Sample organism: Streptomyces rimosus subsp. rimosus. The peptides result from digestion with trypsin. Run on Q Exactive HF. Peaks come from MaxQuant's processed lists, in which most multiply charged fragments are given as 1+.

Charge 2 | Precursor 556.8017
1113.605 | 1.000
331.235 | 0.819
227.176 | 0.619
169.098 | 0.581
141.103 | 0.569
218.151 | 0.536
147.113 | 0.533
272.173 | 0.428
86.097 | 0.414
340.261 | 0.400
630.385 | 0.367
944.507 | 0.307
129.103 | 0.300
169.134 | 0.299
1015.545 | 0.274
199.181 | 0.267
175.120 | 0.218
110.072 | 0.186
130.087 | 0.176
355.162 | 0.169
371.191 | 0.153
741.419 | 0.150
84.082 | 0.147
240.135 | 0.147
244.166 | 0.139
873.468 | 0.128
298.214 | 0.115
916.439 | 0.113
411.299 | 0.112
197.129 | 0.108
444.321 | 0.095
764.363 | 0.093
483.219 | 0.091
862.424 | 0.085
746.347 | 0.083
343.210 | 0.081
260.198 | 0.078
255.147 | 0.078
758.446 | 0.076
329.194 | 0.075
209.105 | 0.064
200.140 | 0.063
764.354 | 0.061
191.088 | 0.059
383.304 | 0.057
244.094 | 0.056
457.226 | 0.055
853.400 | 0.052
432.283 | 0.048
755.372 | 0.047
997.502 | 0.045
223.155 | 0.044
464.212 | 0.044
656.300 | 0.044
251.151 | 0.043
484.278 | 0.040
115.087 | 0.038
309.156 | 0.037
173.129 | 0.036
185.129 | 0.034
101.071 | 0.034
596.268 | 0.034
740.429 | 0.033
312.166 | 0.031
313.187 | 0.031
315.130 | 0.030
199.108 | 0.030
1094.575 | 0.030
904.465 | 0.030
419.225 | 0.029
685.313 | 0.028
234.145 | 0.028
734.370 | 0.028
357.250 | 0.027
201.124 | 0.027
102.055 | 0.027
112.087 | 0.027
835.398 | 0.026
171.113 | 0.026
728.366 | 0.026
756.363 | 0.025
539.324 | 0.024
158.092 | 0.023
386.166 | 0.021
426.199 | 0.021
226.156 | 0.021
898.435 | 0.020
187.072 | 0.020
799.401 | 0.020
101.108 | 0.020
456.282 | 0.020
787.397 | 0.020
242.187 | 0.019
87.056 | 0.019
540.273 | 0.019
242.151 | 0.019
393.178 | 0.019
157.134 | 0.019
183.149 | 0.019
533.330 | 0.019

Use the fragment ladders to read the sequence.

The precursor is at m/z 556.8017, its charge is 2+, and its neutral mass is 1111.589 Da.

The y ions, taken from the C-terminus, build up from water plus a proton (19.018):
y1 147.113: +128.095 = K
y2 260.198: +113.085 = L/I
y3 331.235: +71.037 = A
y4 432.283: +101.048 = T
y5 533.330: +101.047 = T
y6 630.385: +97.055 = P
y7 758.446: +128.061 = Q
y8 873.468: +115.022 = D
y9 944.507: +71.039 = A
y10 1015.545: +71.038 = A
End of the y ladder to MH+: 97.05 = P

b series, N-terminal end first, starting from the mass of a proton (1.007):
b2 169.098: +168.091 = maybe A + P; order not shown
b3 240.135: +71.037 = A
b4 355.162: +115.027 = D
b5 483.219: +128.057 = Q
b(n) 853.400: +370.181 = an unassigned stretch
Last b ion to MH+ minus water: 241.19 = maybe K + L/I; order not shown

matched_peptide = PAADQPTTAIK; calculated_mass = 1111.587 Da. Telling L from I takes more than these masses.

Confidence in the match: 99%
Fragment matches: 84.082 [imm K-NH3] | 86.097 [imm L/I] | 101.071 [imm Q] | 101.108 [imm K] | 129.103 [y1-H2O] | 130.087 [y1-NH3] | 141.103 [a2] | 147.113 [y1] | 157.134 [int. AI-CO] | 169.098 [b2] | 171.113 [int. PT-CO] | 185.129 [int. AI] | 187.072 [int. AD] | 199.108 [int. PT] | 240.135 [b3] | 242.187 [y2-H2O] | 244.094 [int. DQ] | 260.198 [y2] | 315.130 [int. ADQ] | 331.235 [y3] | 355.162 [b4] | 371.191 [int. PTTA] | 386.166 [int. AADQ] | 432.283 [y4] | 483.219 [b5] | 484.278 [int. PTTAI] | 533.330 [y5] | 630.385 [y6] | 740.429 [y7-H2O] | 741.419 [y7-NH3] | 758.446 [y7] | 764.354 [b8-H2O] | 835.398 [b9-H2O] | 853.400 [b9] | 873.468 [y8] | 944.507 [y9] | 1015.545 [y10]